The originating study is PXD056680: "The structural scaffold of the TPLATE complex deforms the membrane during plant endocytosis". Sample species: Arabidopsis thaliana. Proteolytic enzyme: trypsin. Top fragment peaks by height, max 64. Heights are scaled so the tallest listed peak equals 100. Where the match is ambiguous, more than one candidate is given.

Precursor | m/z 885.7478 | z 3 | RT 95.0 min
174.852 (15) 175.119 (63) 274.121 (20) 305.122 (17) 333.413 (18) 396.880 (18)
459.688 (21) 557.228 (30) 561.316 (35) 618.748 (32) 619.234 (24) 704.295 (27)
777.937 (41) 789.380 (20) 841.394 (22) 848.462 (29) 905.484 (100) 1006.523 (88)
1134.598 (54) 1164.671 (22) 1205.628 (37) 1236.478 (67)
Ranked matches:
- TSSSH(+57.02)FSTNDDLTAQTGSSLC(+57.02)LLR (very low)
- (+57.02)-TSSSHFSTNDDLTAQTGSSLC(+57.02)LLR (very low)
Localization is not certain.
Assigned peaks (best match): 175.119 -> y1, 274.121 -> int. LC(+57.02), 557.228 -> b5, 561.316 -> y4, 618.748 -> b11 2+, 704.295 -> b6, 848.462 -> y7, 905.484 -> y8, 1006.523 -> y9, 1134.598 -> y10, 1205.628 -> y11, 1236.478 -> b11